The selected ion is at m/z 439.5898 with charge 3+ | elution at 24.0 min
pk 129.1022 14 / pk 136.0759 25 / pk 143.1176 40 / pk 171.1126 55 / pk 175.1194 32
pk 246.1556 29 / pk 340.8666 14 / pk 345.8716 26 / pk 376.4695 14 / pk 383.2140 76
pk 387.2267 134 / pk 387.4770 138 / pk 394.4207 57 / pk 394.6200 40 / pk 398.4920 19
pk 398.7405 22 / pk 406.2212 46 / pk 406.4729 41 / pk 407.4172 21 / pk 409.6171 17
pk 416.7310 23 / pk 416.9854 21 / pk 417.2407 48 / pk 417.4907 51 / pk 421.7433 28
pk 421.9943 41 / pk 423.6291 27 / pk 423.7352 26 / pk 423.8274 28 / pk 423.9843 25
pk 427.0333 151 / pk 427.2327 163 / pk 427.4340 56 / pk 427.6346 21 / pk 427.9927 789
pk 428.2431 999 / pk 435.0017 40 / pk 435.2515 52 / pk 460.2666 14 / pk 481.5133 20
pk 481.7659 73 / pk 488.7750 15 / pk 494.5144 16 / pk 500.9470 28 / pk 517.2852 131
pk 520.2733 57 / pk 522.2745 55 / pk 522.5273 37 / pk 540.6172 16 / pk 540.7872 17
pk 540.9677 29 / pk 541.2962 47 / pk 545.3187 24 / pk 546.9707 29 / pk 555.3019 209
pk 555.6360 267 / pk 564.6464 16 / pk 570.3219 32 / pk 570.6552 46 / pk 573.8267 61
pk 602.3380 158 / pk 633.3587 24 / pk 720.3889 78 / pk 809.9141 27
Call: LGLAK[GG]SIHHAR, confident, 99%
Modifications: a diglycine remnant of ubiquitin on K5 | Molecular formula: C57H97N21O15 | Mass error: +0.2 ppm | Intensity explained: 16% | Taxon: Mus musculus
Explained peaks: 175.1194 y1 | 246.1556 y2 | 383.2140 y3 | 520.2733 y4 | 633.3587 y5 | 720.3889 y6 | 481.7659 y7(2+) | 517.2852 y8(2+) | 573.8267 y9(2+) | 602.3380 y10(2+) | 171.1126 b2 | 143.1176 a2

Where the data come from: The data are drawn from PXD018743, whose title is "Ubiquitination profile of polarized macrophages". Sampled organism(s): Mus musculus. The digestion used trypsin. Peptides were fragmented with HCD and the spectra were recorded on Q Exactive.